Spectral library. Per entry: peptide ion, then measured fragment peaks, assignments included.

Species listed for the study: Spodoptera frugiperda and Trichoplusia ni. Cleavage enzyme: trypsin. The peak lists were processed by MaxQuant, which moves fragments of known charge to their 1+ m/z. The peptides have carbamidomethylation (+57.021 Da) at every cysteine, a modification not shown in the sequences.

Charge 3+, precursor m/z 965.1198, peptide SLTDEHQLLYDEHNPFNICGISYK
110.071 [999] [immonium H]
115.087 [47]
120.081 [444] [immonium F]
129.066 [47]
129.102 [463] [y1-H2O]
130.086 [251] [y1-NH3]
133.043 [70] [immonium C(cam)]
136.076 [608] [immonium Y]
141.102 [89]
143.117 [79] [int(GI-CO)]
147.112 [387] [y1]
155.082 [89]
157.133 [668]
169.097 [70]
169.133 [79]
171.113 [94] [int(GI)]
173.128 [516] [a2]
174.054 [47]
175.119 [540]
183.055 [81]
183.149 [90]
185.128 [448]
185.164 [84]
186.122 [55]
197.128 [73] [int(LT-H2O)]
199.108 [86] [y3^2+]
200.103 [79]
201.123 [448] [b2]
202.082 [84]
204.134 [92]
211.144 [98]
212.103 [162] [int(NP)]
213.160 [80]
215.139 [101] [int(LT)]
217.133 [72]
221.129 [81]
226.082 [134]
226.119 [89]
227.102 [71]
228.134 [106] [int(NI)]
239.106 [337]
240.134 [94] [int(GIS-H2O)]
242.149 [97] [int(QL)]
243.134 [81]
244.092 [139]
249.098 [119] [int(EH-H2O)]
249.123 [118]
258.143 [132] [int(GIS)]
267.108 [166] [int(EH)]
276.156 [116]
298.140 [114]
304.130 [87]
310.175 [205] [y2]
325.186 [48]
341.218 [46]
344.109 [72]
359.171 [110] [int(NPF)]
360.200 [61]
397.208 [227] [y3]
489.267 [137]
492.284 [162] [y4-H2O]
567.312 [119] [y5]
602.349 [87]
641.270 [57]
655.305 [98] [a6]
680.298 [81]
683.299 [135] [b6]
700.325 [48]
727.338 [314] [y6]
772.457 [76]
811.356 [220] [b7]
840.414 [88]
924.439 [263] [b8]
947.459 [47]
948.448 [94]
954.465 [193] [y8]
957.448 [46]
986.480 [83]
989.500 [272]
1037.512 [100] [b9]
1038.537 [82]
1088.505 [80]
1100.535 [72]
1102.577 [272]
1118.579 [97]
1198.585 [720] [y10]
1216.629 [117]
1217.599 [90]
1239.623 [137]
1287.667 [160]
1312.635 [180] [y11]
1315.612 [97] [b11]
1384.639 [98]
1386.632 [79]
1444.664 [93] [b12]
1491.718 [94]
1695.766 [131] [b14]
1857.861 [61]
1897.928 [69]
1910.917 [147]
Confidence: 0.99

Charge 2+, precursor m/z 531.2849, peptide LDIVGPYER
110.072 [164]
112.087 [32] [immonium R-NH3]
113.071 [14]
115.087 [34]
116.071 [32]
120.081 [142]
127.087 [34] [int(GP-CO)]
129.066 [22]
129.102 [178] [int(VG-CO)]
130.087 [97]
130.097 [13]
133.043 [13]
136.076 [182] [immonium Y]
141.066 [12]
141.102 [17]
143.118 [33]
146.060 [26]
147.113 [133]
155.081 [46] [int(GP)]
156.076 [71]
156.113 [38]
157.097 [17] [int(VG)]
157.108 [18] [y1-H2O]
157.134 [79]
158.092 [86] [y1-NH3]
159.093 [18]
169.097 [18]
171.113 [24]
173.128 [30]
174.054 [35]
174.069 [21]
175.087 [14]
175.119 [616] [y1]
183.056 [26]
183.113 [105]
183.148 [30]
185.129 [25]
185.165 [185] [int(IV-CO)]
187.144 [32]
197.128 [60]
199.181 [50]
200.140 [12]
201.123 [227] [a2]
211.144 [14]
213.160 [63] [int(IV)]
215.139 [107]
225.123 [18]
226.119 [25]
227.176 [40]
228.134 [15]
228.172 [14]
229.118 [364] [b2]
233.128 [35]
233.164 [20]
234.145 [14]
243.134 [95]
244.129 [21]
244.165 [28]
246.181 [14]
249.160 [23]
262.139 [49]
269.125 [30]
271.176 [199]
287.134 [35] [y2-NH3]
288.203 [68]
296.197 [37]
304.161 [30] [y2]
314.207 [29] [a3]
318.145 [40] [int(GPY)]
328.188 [18] [int(DIV)]
342.202 [148] [b3]
375.225 [15]
377.182 [20]
385.211 [24] [int(DIVG)]
390.166 [18] [int(PYE)]
401.287 [70]
447.187 [25] [int(GPYE)]
467.227 [17] [y3]
473.178 [20]
495.291 [19]
512.316 [146]
544.251 [19]
547.252 [51] [y4-NH3]
564.277 [241] [y4]
572.247 [57]
586.261 [13]
603.285 [18] [y5-H2O]
604.272 [135] [y5-NH3]
610.264 [12]
621.299 [999] [y5]
685.327 [42]
703.337 [28] [y6-NH3]
720.367 [644] [y6]
723.346 [12]
784.376 [16]
819.471 [16]
833.451 [254] [y7]
836.440 [16]
946.502 [28]
948.477 [200] [y8]
Confidence: 0.99

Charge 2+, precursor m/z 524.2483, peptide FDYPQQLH
110.072 [228] [immonium H]
115.087 [47]
119.049 [35]
120.081 [895] [immonium F]
125.071 [13]
129.066 [28]
129.102 [149]
130.086 [86]
136.076 [999] [immonium Y]
141.102 [15]
143.081 [18]
143.118 [12]
146.096 [13]
147.044 [10]
147.113 [102]
153.066 [31]
155.082 [11]
156.077 [324] [y1]
157.097 [20]
158.092 [11]
166.061 [19]
169.097 [22]
169.134 [69]
170.092 [81]
172.116 [26]
175.119 [50]
182.081 [13]
183.149 [24]
187.144 [12]
191.118 [53]
196.144 [27]
197.129 [43]
198.123 [28] [int(PQ-CO)]
199.180 [11]
200.102 [11]
200.140 [12]
201.123 [17]
212.104 [14]
214.155 [34] [int(QL-CO)]
215.139 [54]
217.097 [170]
217.137 [113]
218.098 [36]
218.152 [33]
219.153 [12]
223.155 [22]
224.139 [24]
226.119 [213] [int(PQ)]
229.064 [11]
233.128 [35]
234.125 [13]
235.108 [239] [a2]
235.145 [11]
239.114 [26]
240.097 [19]
242.150 [24] [int(QL)]
243.145 [21]
245.131 [24]
251.150 [52] [y2-H2O]
263.103 [294] [b2]
269.161 [106] [y2]
279.134 [596]
317.218 [25]
320.124 [50]
326.182 [15]
327.064 [12]
337.150 [16]
352.197 [20]
354.177 [366] [int(PQQ)]
368.161 [23]
370.209 [25] [int(QQL)]
379.208 [42] [y3-H2O]
380.195 [83] [y3-NH3]
397.220 [47] [y3]
398.206 [14]
406.210 [13]
421.256 [14]
439.269 [39]
450.237 [18]
467.261 [141] [int(PQQL)]
490.238 [13]
507.268 [35] [y4-H2O]
508.252 [84] [y4-NH3]
517.239 [31] [int(YPQQ)]
577.346 [27]
587.295 [33]
602.328 [23]
604.324 [15]
605.304 [31] [y5-NH3]
605.308 [12]
622.331 [438] [y5]
630.322 [14]
668.339 [11]
685.375 [12]
785.396 [57] [y6]
800.397 [17]
806.412 [25]
836.461 [13]
989.521 [35]
1004.562 [18]
Confidence: 0.98

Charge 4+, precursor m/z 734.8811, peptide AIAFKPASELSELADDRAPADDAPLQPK
110.072 [73]
120.081 [233] [immonium F]
129.102 [724] [y1-H2O]
130.087 [61] [y1-NH3]
133.043 [60]
136.076 [108]
141.102 [48] [int(PA-CO)]
147.113 [163] [y1]
157.134 [999] [a2]
169.097 [56] [int(PA)]
175.119 [116]
183.149 [157] [int(PL-CO)]
185.129 [539] [b2]
189.087 [68] [int(SE-CO)]
191.118 [57]
197.129 [41]
199.072 [79] [int(SE-H2O)]
201.123 [47] [int(LS)]
211.144 [149] [int(PL)]
215.139 [73] [int(EL-CO)]
217.082 [168] [int(SE)]
226.155 [165] [y2-H2O]
228.170 [69] [a3]
243.133 [42] [int(EL)]
244.095 [43]
244.166 [795] [y2]
245.076 [50]
256.166 [259] [b3]
267.110 [69]
276.172 [109] [int(FK)]
300.155 [93] [int(LAD)]
312.156 [55] [int(SEL-H2O)]
316.114 [125]
330.166 [61] [int(SEL)]
339.203 [268] [int(PLQ)]
354.214 [83] [y3-H2O]
355.197 [169] [y3-NH3]
371.175 [47]
375.240 [66] [a4]
385.172 [82] [int(PASE)]
401.203 [47] [int(ASEL)]
403.237 [68] [b4]
410.242 [46] [int(APLQ)]
429.199 [57] [int(ELAD)]
493.253 [119]
498.258 [65] [int(PASEL)]
513.271 [65]
582.361 [352] [y5]
622.293 [45]
653.399 [179] [y6]
660.331 [53]
671.225 [43]
713.373 [47]
726.358 [45]
731.374 [108]
741.313 [104]
752.283 [68]
768.432 [91] [y7]
770.293 [144]
785.354 [132]
812.350 [62]
829.432 [142]
842.433 [59]
844.449 [98]
856.342 [62]
913.479 [81]
915.493 [347] [b9]
927.379 [106]
928.396 [98]
928.492 [157]
932.428 [44]
933.423 [56]
998.417 [102]
1028.578 [86] [b10]
1040.467 [48]
1041.568 [63]
1042.551 [44]
1051.540 [67] [y10]
1060.502 [82]
1097.610 [64]
1098.526 [80]
1111.504 [63]
1150.542 [71]
1208.548 [70]
1220.514 [100]
1226.635 [51] [b12-H2O]
1244.651 [74] [b12]
1256.537 [47]
1265.574 [55]
1278.683 [106] [y12]
1336.613 [140]
1366.749 [60]
1393.705 [314] [y13]
1449.690 [89]
1508.736 [225] [y14]
1579.771 [474] [y15]
1692.856 [324] [y16]
1821.905 [116] [y17]
1908.933 [219] [y18]
2406.185 [145] [y23]
Confidence: 0.99

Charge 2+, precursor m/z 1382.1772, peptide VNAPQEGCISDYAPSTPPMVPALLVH
110.072 [160] [immonium H]
115.087 [80]
136.076 [51] [immonium Y]
141.103 [40] [int(AP-CO)]
156.077 [558] [y1]
169.097 [176] [int(AP)]
175.119 [62]
198.124 [42] [int(PQ-CO)]
214.119 [139] [b2]
226.119 [429] [int(PQ)]
237.136 [44] [y2-H2O]
243.146 [38]
255.146 [334] [y2]
258.109 [43] [int(QE)]
266.116 [42]
268.131 [61] [b3-NH3]
282.182 [363] [int(PAL)]
285.156 [97] [b3]
297.158 [61] [int(APQ)]
311.136 [38]
315.130 [42] [int(QEG)]
326.157 [202]
329.092 [49] [int(EGC-H2O)]
347.102 [50] [int(EGC)]
355.161 [467] [int(PQE)]
365.180 [37] [b4-NH3]
367.271 [134]
368.230 [160] [y3]
381.250 [76] [int(VPAL)]
394.172 [49]
395.266 [501] [int(PALL)]
397.229 [170]
412.183 [248] [int(PQEG)]
425.222 [638] [int(PPMV)]
429.210 [86]
442.176 [43]
443.233 [41]
466.340 [120]
481.201 [55]
481.312 [82] [y4]
483.217 [39]
494.335 [467] [int(PALLV)]
510.266 [40] [b5]
544.218 [64]
548.292 [50]
572.214 [156] [int(PQEGC)]
593.309 [90] [int(PPMVPA)]
593.404 [44]
594.291 [112]
611.293 [56]
622.286 [41] [b6-NH3]
631.394 [41]
639.311 [89] [b6]
643.242 [59]
649.404 [993] [y6]
657.306 [101]
674.336 [47]
678.407 [60]
682.360 [58]
685.297 [173] [int(PQEGCI)]
692.348 [56]
696.341 [37] [b7]
706.398 [163] [y14-H2O^2+]
710.358 [227]
722.429 [48]
728.341 [37]
748.469 [117] [y7]
754.311 [61]
756.336 [34]
772.326 [82]
781.396 [40]
791.484 [44]
819.482 [283]
839.338 [39] [b8-NH3]
856.359 [81] [b8]
869.345 [100]
877.406 [35]
887.355 [222]
890.556 [39]
918.548 [324]
958.394 [73]
969.444 [63] [b9]
976.568 [91] [y9]
1050.419 [56]
1055.614 [39]
1073.619 [999] [y10]
1093.467 [43]
1103.447 [37]
1121.456 [122]
1174.685 [76] [y11]
1192.496 [40]
1203.694 [45]
1340.738 [39] [y13-H2O]
1358.755 [579] [y13]
1388.588 [69] [b13-NH3]
1405.597 [78] [b13]
1429.792 [57] [y14]
1592.840 [52] [y15]
1707.865 [37] [y16]
1794.905 [63] [y17]
Confidence: 0.99